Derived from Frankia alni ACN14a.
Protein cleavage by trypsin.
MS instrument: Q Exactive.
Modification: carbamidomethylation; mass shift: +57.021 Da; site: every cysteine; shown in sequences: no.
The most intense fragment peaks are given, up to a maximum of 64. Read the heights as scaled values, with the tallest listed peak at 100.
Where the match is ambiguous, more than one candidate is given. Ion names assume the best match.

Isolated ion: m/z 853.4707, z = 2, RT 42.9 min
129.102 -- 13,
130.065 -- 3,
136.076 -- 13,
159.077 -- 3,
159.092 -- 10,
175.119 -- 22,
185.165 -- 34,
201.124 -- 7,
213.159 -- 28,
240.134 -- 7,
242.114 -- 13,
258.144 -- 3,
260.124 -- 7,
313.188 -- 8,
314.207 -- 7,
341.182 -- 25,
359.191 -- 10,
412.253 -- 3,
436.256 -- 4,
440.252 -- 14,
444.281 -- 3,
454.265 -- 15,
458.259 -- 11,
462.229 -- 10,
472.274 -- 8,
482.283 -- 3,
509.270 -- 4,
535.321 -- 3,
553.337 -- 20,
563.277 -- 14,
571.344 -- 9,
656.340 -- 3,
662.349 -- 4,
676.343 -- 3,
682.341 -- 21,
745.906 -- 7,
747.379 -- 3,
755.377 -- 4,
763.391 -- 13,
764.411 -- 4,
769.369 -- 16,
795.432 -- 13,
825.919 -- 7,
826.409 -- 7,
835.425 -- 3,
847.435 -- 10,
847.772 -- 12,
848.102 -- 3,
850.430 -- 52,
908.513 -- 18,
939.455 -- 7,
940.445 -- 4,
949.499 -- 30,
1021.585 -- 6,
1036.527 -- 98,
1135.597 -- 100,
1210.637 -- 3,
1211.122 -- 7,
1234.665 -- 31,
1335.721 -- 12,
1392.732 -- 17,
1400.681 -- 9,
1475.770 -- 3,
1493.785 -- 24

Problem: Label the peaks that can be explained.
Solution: 175.119 y1 +R, 462.229 y4 +GTE, 563.277 y5 +T, 662.349 y6 +V, 763.391 y7 +T, 850.430 y8 +S, 949.499 y9 +V, 1036.527 y10 +S, 1135.597 y11 +V, 1234.665 y12 +V, 1335.721 y13 +T, 1392.732 y14 +G, 1493.785 y15 +T, 213.159 b2 +IV, 314.207 b3 +T, 472.274 b5 +GT, 571.344 b6 +V, 1475.770 y15-H2O, 454.265 b5-H2O, 553.337 b6-H2O, 185.165 a2, 444.281 a5, 159.077 int. TG, 201.124 int. VT, 240.134 int. VTG-H2O, 242.114 int. TGT-H2O, 258.144 int. VTG, 260.124 int. TGT, 359.191 int. VTGT

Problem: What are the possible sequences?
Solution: IVTGTVVSVSTVTGTER [firm]

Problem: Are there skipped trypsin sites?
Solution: No missed sites.

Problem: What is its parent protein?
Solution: Futalosine hydrolase (mqnB, Q0RB31), residues 225 to 241.